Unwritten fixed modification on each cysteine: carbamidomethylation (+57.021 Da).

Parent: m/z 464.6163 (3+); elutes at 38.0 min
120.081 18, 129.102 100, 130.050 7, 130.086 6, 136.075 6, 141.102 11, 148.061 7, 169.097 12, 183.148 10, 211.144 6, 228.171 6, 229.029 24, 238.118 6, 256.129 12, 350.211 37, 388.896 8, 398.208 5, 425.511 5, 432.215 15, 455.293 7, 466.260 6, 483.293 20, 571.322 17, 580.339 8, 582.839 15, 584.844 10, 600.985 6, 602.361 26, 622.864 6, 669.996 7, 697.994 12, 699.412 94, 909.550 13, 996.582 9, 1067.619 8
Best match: KVPASPLPGLERK [almost certain, 99%]
Mods: none | Theoretical neutral mass: 1390.8296 Da | Share of listed intensity explained: 72% | Bonds covered: 7 of 12 | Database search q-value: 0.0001 | Protein's organism: Homo sapiens
Explained peaks: y5 602.361, y6 699.412, y6²⁺ 350.211, y8 909.550, y9 996.582, y10 1067.619, y11²⁺ 582.839, y11³⁺ 388.896, b2 228.171, b5 483.293, b6 580.339, y1-H2O 129.102, y1-NH3 130.086, b2-NH3 211.144, a5 455.293, internal PA-CO 141.102, internal PA 169.097, internal PAS-H2O 238.118, internal PAS 256.129

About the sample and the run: The biological source of the sample is Homo sapiens. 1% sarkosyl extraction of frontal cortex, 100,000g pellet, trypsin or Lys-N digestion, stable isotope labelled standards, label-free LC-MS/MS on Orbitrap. Experimental condition: material: frontal cortex; clinical group: Alzheimer's disease. Protease: Lys-N. The fragmentation method was HCD, and the measurements were made on Orbitrap Eclipse.